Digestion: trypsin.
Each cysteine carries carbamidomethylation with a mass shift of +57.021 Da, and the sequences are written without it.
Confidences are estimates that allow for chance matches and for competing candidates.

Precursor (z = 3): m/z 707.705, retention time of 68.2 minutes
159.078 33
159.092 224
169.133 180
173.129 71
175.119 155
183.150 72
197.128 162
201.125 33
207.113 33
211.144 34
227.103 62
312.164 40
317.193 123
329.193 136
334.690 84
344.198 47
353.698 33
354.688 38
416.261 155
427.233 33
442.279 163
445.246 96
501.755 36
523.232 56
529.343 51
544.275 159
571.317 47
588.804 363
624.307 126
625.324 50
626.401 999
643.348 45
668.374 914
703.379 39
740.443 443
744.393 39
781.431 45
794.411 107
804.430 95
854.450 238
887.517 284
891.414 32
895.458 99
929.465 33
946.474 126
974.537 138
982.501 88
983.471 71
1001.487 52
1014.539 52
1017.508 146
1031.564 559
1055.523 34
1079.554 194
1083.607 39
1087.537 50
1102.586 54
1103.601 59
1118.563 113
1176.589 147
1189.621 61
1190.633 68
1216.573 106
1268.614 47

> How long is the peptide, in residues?
It contains 21 residues.

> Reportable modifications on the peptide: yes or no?
Modifications to report: none.

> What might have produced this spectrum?
PVFTPTTSTSAGSFNPIVAAR
Match confidence: 0.99

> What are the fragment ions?
175.12 y1
317.19 y3
416.26 y4
529.34 y5
626.40 y6
740.44 y7
887.52 y8
974.54 y9
1031.56 y10
1102.59 y11
1189.62 y12
197.13 b2
344.20 b3
445.25 b4
643.35 b6
744.39 b7
1014.54 y10-NH3
427.23 b4-H2O
625.32 b6-H2O
1001.49 b10-H2O
1216.57 b13-H2O
169.13 a2
159.08 int(SA)
183.15 int(PI-CO)
211.14 int(PI)
1190.63 y12 13C

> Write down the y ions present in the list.
y1, y3, y4, y5, y6, y7, y8, y9, y10, y11 and y12.

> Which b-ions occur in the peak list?
b2, b3, b4, b6 and b7.